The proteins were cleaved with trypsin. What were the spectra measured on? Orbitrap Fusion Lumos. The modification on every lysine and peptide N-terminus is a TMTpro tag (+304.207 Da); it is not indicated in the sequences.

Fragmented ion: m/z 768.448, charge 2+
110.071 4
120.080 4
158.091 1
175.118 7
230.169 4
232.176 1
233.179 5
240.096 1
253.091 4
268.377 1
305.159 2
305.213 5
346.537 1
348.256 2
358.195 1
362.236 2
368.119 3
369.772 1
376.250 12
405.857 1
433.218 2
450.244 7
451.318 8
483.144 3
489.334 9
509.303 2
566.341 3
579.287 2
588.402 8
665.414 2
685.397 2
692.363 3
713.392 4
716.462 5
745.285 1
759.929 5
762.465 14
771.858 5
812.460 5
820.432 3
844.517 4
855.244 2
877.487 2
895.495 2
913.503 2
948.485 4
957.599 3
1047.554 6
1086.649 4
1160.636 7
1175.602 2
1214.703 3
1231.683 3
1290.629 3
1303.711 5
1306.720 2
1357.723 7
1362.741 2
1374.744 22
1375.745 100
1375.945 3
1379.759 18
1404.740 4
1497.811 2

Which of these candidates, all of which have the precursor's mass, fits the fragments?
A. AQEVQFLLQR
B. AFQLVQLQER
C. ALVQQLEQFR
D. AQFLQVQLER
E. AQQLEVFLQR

C
Matching b and y ions: 3 for A, 3 for B, 16 for C, 3 for D and 3 for E.

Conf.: 0.99
Peak identities:
- imm. F, 120.080
- y_1-NH3, 158.091
- y_1, 175.118
- y_2-NH3, 305.159
- whole tag, 305.213
- a_1, 348.256
- b_1, 376.250
- y_3-NH3, 433.218
- y_3, 450.244
- b_2, 489.334
- y_4, 579.287
- b_3, 588.402
- y_5, 692.363
- b_4, 716.462
- p-NH3++, 759.929
- y_6, 820.432
- b_5, 844.517
- y_7, 948.485
- b_6, 957.599
- y_8, 1047.554
- b_7, 1086.649
- y_9, 1160.636
- b_8, 1214.703